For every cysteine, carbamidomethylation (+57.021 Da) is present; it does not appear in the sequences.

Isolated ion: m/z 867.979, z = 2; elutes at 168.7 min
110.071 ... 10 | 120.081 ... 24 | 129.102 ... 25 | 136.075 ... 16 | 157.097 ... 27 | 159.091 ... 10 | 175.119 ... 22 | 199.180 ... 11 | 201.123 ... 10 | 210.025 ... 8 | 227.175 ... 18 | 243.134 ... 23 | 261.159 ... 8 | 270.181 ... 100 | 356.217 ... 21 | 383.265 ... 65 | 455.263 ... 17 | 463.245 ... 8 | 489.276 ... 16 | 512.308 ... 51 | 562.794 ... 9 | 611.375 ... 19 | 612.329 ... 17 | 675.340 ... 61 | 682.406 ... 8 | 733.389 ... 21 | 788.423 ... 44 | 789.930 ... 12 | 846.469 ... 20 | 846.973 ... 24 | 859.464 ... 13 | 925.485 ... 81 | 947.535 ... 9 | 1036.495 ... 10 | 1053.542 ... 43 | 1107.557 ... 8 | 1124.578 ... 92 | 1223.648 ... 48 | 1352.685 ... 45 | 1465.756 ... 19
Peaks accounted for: 110.071 [Imm-H] | 129.102 [a1] | 157.097 [b1] | 175.119 [y1] | 199.180 [IL-CO internal] | 201.123 [TV internal] | 227.175 [IL internal] | 243.134 [LE internal] | 270.181 [b2] | 356.217 [ILE internal] | 383.265 [b3] | 463.245 [y8(2+)] | 489.276 [y4] | 512.308 [b4] | 562.794 [y10(2+)] | 611.375 [b5] | 612.329 [y11(2+)] | 675.340 [y6] | 682.406 [b6] | 733.389 [y13(2+)] | 788.423 [y7] | 789.930 [y14(2+)] | 859.464 [parent-NH3(2+)] | 925.485 [y8] | 947.535 [b8] | 1053.542 [y9] | 1107.557 [y10-NH3] | 1124.578 [y10] | 1223.648 [y11] | 1352.685 [y12] | 1465.756 [y13]
Interpretation: (carb)-LILEVAQHLGENTVR
How sure: very likely
Alternatives: n/a
PTMs: carbamylation on the N-terminus
Molecular formula: C75H127N23O24
Calculated monoisotopic mass: 1733.9424 Da
Intensity explained: 88%
Backbone bonds with an ion: 11 of 14
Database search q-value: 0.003
From protein: ATP synthase subunit beta (DPMN_063231, A0A9D4HJY7)
Position in protein: 90-104

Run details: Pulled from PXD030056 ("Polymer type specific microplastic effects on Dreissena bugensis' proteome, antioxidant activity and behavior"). Organism: Dreissena rostriformis bugensis. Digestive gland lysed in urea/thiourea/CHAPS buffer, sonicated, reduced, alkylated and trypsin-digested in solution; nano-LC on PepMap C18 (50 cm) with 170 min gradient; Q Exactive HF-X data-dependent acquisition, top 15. Sample conditions: material: digestive gland. enzyme=trypsin. Acquisition was done on Q Exactive HF-X.